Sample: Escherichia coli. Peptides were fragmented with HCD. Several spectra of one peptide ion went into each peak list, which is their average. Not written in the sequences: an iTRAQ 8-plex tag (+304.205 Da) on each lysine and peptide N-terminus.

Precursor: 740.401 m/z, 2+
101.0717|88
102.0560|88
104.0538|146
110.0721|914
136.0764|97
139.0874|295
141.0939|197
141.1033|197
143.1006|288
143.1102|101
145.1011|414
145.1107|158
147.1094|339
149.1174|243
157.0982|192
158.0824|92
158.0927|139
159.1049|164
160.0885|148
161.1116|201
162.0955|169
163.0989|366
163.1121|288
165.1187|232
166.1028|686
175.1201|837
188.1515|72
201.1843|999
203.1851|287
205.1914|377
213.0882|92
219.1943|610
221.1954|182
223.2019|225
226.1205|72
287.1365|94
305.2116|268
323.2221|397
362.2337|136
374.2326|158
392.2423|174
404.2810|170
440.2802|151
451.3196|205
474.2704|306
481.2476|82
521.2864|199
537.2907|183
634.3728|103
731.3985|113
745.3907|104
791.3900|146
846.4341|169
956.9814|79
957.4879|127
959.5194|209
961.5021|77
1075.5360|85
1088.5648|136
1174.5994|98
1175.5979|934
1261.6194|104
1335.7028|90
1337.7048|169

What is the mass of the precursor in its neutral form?
The m/z less the proton mass (1.00728), all multiplied by 2, is 1478.787 Da.

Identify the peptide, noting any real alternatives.
SELTAAEGLER
P(correct): 0.99

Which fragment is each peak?
175.1201 y1 | 474.2704 y4 | 305.2116 tag ion | 959.5194 y9 | 521.2864 b2 | 392.2423 b1 | 846.4341 y8 | 158.0927 y1-NH3 | 1088.5648 y10 | 731.3985 prec-H2O²⁺ | 745.3907 y7 | 634.3728 b3 | 287.1365 y2-NH3 | 102.0560 imm E